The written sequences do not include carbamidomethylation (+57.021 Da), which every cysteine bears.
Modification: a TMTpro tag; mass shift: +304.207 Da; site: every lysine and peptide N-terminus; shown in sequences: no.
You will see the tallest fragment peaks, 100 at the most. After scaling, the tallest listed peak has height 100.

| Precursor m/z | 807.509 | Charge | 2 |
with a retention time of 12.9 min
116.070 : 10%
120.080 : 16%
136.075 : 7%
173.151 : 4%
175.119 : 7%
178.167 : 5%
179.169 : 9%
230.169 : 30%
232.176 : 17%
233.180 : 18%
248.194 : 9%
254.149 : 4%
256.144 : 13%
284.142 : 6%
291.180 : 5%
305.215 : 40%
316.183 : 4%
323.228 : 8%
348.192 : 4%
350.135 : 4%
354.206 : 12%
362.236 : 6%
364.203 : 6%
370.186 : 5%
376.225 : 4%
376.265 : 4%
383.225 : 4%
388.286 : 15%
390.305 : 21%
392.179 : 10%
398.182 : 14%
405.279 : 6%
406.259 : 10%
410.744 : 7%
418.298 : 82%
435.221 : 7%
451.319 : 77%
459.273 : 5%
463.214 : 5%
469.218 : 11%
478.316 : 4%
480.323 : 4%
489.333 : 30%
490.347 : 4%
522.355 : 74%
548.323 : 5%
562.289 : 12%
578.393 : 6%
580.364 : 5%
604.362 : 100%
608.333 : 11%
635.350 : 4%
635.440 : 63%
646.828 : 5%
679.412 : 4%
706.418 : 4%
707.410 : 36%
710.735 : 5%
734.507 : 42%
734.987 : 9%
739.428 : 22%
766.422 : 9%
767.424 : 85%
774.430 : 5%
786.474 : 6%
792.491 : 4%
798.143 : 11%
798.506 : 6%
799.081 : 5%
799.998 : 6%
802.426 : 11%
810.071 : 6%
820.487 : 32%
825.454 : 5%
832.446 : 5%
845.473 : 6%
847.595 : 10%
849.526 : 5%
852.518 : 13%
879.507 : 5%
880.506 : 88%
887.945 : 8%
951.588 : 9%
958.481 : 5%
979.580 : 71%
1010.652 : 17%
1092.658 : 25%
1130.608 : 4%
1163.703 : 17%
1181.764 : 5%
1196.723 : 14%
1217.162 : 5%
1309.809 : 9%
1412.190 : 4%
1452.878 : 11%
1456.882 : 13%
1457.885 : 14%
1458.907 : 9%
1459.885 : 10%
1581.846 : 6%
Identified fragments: y1+ 451.319; y2+ 522.355; y3+ 635.440; y4+ 734.507; y5+ 847.595; y6+ 1010.652; y8+ 1196.723; b1+ 418.298; b2+ 489.333; b3+ 604.362; b4+ 767.424; b5+ 880.506; b6+ 979.580; b7+ 1092.658; b8+ 1163.703; a1+ 390.305; a4+ 739.428; a5+ 852.518; a6+ 951.588; parent-H2O++ 798.506; int ADY 350.135; int YLV 376.225; int DYL 392.179; int ADYL 463.214; imm Y 136.075; tag ion 305.215
Rank 1: LADYLVLAK [99%]
PTMs: only the fixed ones
Elemental formula: C64[13C]14H130N12[15N]4O19
Calculated monoisotopic mass: 1613.0049 Da
Matched intensity: 60%
Backbone bonds with an ion: 8 of 8
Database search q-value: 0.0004
From protein: Long-chain-fatty-acid--CoA ligase ACSBG1 (ACSBG1, Q96GR2)
Protein positions: 427-435
Neutral mass: 1613.003 Da
Residues whose order the peaks leave open: none

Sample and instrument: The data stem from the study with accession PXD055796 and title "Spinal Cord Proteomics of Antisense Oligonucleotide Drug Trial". The sample was taken from Homo sapiens. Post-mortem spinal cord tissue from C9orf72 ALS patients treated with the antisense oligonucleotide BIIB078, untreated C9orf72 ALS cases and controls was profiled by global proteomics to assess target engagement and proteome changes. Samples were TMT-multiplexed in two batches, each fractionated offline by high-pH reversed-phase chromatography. Sample conditions: run type: fraction series; material: spinal cord tissue; extract: high-pH reversed-phase peptide fraction; fraction: 28. Protein cleavage by trypsin. Run on Orbitrap Astral, fragmented with HCD.